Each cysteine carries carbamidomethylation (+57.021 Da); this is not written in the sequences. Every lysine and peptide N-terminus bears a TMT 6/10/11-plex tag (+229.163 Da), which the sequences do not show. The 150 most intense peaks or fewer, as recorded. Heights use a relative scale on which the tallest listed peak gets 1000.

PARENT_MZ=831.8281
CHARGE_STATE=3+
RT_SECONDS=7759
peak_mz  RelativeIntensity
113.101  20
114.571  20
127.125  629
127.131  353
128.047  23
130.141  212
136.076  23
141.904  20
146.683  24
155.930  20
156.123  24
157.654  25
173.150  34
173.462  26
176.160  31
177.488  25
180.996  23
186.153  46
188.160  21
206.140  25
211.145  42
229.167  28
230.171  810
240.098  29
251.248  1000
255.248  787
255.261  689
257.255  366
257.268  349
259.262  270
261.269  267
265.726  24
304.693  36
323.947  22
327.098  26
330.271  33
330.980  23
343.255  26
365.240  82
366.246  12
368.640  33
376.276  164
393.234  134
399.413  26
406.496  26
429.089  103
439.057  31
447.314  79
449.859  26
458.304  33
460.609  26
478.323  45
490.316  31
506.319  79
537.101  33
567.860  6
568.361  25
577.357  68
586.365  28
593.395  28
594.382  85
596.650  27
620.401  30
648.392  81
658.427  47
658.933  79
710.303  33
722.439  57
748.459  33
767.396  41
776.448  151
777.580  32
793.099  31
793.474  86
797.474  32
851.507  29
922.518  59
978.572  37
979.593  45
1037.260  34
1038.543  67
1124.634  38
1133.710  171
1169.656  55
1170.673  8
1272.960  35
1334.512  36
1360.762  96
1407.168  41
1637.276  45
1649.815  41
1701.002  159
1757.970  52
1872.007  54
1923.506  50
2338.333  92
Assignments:
230.171,cleaved tag
127.125,reporter
127.131,reporter
130.141,reporter
1133.710,b(6)
376.276,y(1)
1701.002,b(11)
776.448,b(5)
393.234,b(1)
1360.762,y(10)
793.474,y(5)
594.382,y(3)
365.240,a(1)
648.392,b(4)
506.319,b(2)
447.314,y(2)
577.357,b(3)
922.518,y(6)
722.439,y(4)
478.323,a(2)
748.459,a(5)
620.401,a(4)
136.076,Y immonium
366.246,a(1) 13C
Top candidate: YLAAQKPLLDEAQFAK
How sure: very high
Modifications: only the fixed ones | Elemental formula: C108[13C]12H192N23[15N]3O30 | Precursor mass error: +0.5 ppm | Share of listed intensity explained: 38% | Bond coverage: 12 of 15 | Protein match: Carnitine O-palmitoyltransferase 2, mitochondrial (A0A3Q2CFS4) | Location: 74-89 | Organism: Cyprinodon variegatus | Precursor neutral mass: 2492.462 Da | Order not fixed by the main ion series: P7-D10

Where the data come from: The sample derives from Cyprinodon variegatus. Experimental condition: run type: fraction series; material: liver; sex: male; TMT mix: 5 ethinyl estradiol 100 ng/L pools and 5 solvent control (DMSO) pools; time: 7 days exposure. Proteins were subjected to digestion with trypsin. Data were collected on LTQ Orbitrap Elite.